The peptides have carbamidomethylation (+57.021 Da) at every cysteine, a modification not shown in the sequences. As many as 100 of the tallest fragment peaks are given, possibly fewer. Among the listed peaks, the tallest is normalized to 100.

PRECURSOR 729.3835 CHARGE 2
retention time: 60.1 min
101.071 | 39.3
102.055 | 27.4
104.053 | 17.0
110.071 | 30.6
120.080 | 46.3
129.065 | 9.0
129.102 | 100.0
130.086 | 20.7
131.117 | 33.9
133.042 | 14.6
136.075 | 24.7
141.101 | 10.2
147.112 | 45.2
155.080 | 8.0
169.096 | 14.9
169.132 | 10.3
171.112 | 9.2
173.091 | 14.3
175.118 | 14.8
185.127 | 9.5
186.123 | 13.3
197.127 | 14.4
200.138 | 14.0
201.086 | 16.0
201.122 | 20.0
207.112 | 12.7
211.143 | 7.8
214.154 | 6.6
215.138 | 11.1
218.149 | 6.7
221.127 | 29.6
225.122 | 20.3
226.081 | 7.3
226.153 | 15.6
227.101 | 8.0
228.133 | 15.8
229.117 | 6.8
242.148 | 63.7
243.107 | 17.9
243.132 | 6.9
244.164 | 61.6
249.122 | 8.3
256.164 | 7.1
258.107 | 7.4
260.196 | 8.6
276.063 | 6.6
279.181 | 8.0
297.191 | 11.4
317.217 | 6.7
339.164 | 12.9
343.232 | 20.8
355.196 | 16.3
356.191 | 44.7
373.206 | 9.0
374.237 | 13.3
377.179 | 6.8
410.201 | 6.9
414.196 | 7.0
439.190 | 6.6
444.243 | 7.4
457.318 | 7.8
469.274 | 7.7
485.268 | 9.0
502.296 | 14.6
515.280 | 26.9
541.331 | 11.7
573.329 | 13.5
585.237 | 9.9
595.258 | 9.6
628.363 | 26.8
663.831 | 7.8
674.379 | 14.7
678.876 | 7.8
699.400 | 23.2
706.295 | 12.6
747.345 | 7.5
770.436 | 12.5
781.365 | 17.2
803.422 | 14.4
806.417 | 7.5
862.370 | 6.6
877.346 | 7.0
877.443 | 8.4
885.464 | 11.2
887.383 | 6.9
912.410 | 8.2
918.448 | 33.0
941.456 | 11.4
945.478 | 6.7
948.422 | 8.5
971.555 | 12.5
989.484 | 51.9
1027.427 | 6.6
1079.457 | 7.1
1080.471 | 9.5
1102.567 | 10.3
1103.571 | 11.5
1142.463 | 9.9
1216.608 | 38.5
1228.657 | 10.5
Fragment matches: 101.071: imm Q | 102.055: imm E | 129.102: y1-H2O | 130.086: y1-NH3 | 147.112: y1 | 214.154: a2 | 225.122: b2-NH3 | 242.148: b2 | 260.196: y2 | 339.164: b3-NH3 | 356.191: b3 | 374.237: y3 | 414.196: internal NLAD | 469.274: b4 | 485.268: y4-NH3 | 502.296: y4 | 573.329: y5 | 663.831: y12-H2O++ | 674.379: y6 | 803.422: y7 | 918.448: y8 | 989.484: y9 | 1102.567: y10 | 1103.571: y10 iso1 | 1216.608: y11
Leading candidate: IQNLADETAQNLK [high]
PTMs: none; Theoretical neutral mass: 1456.7522 Da; Mass error: +0.2 ppm; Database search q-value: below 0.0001; Order taken from the database: I1-Q2
Probable co-eluting peptide: KPAPEEEMDDCDAALAAEPK (3+), giving 226.153: b2 | 244.164: y2 | 297.191: b3 | 373.206: y3 | 444.243: y4 | 515.280: y5 | 628.363: y6 | 699.400: y7 | 770.436: y8 | 781.365: b7 | 885.464: y9 | 912.410: b8 | 1027.427: b9 | 1142.463: b10

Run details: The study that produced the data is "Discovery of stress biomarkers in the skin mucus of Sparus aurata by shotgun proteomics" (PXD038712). Sample origin: Sparus aurata. The sample: material: skin mucus; treatment: repeated net-handling. The proteins had been digested by trypsin. Instrument of acquisition: Q Exactive.